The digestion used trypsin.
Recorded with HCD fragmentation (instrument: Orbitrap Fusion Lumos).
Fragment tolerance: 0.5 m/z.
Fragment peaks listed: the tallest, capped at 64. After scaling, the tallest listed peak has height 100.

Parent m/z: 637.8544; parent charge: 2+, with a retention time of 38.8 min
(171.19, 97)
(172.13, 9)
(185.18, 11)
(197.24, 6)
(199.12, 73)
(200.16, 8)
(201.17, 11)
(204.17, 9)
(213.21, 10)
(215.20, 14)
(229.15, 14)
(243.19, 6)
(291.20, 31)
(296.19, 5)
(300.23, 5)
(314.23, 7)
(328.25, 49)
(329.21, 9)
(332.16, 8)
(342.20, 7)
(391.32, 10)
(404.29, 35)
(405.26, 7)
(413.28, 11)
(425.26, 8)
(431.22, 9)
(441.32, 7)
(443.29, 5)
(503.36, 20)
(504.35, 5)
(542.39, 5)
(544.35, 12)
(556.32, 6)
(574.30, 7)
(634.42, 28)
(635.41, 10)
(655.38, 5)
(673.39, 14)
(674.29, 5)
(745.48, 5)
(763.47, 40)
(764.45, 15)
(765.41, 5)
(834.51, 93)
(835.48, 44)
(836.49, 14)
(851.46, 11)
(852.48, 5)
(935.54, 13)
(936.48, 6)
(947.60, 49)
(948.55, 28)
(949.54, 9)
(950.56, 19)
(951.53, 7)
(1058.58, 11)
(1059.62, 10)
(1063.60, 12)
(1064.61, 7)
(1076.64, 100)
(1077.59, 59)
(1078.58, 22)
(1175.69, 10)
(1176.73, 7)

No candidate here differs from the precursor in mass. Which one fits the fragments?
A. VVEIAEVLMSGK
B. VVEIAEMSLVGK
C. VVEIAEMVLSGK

Choice C (VVEIAEMVLSGK).

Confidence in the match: 0.99
Fragment assignments:
a2: 171.19
b2: 199.12
y2: 204.17
y3: 291.20
a3: 300.23
b3: 328.25
y4: 404.29
y4 13C: 405.26
a4: 413.28
b4: 441.32
y5: 503.36
y5 13C: 504.35
y6: 634.42
y6 13C: 635.41
y7-H2O: 745.48
y7: 763.47
y7 13C: 764.45
y8: 834.51
y8 13C: 835.48
y9: 947.60
y9 13C: 948.55
y10-H2O: 1058.58
y10: 1076.64
y10 13C: 1077.59
y11: 1175.69
y11 13C: 1176.73